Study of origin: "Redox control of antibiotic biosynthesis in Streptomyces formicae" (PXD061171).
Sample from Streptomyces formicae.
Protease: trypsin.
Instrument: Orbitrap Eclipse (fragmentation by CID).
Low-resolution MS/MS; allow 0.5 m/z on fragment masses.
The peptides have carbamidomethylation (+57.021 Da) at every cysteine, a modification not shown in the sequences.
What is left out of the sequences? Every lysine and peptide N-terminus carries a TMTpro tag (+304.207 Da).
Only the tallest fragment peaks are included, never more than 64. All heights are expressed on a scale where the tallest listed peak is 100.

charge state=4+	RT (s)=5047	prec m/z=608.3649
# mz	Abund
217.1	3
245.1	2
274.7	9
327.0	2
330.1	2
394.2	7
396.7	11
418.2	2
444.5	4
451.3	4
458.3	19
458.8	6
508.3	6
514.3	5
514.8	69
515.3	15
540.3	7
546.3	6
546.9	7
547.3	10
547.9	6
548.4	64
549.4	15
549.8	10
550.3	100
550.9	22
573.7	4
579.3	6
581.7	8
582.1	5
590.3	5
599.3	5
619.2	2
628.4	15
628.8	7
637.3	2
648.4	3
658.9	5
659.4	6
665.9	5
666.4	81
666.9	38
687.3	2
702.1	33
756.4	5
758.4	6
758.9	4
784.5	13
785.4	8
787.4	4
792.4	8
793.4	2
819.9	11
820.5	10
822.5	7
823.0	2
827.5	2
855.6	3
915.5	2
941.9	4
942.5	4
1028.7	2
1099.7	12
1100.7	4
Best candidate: LQIQQLAPVSQQPFPK
Certainty: high
Other candidates: n/a
PTMs: only the fixed ones | Chemical formula: C100[13C]14H186N24[15N]4O29 | Precursor error: +0.5 ppm | Backbone bonds with an ion: 10 of 15 | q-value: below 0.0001 | Source protein: Putative large secreted protein (KY5_1825, A0A291Q5T2) | Position in protein: 242-257 | Stretches of unproven order: P8-Q12, P13-F14
Peak assignments:
550.3 b(7)^2
666.4 y(9)^2
514.8 b(6)^2
548.4 y(2)
702.1 y(10)^2
458.3 b(5)^2
549.4 y(2) 13C
1099.7 b(7)
819.9 b(12)^2
396.7 y(4)^2
274.7 y(2)^2
792.4 y(4)
822.5 y(12)^2
546.3 b(2)
758.4 y(11)^2
659.4 b(3)
787.4 b(4)
1100.7 b(7) 13C
451.3 y(1)
418.2 b(1)
1028.7 b(6)
793.4 y(4) 13C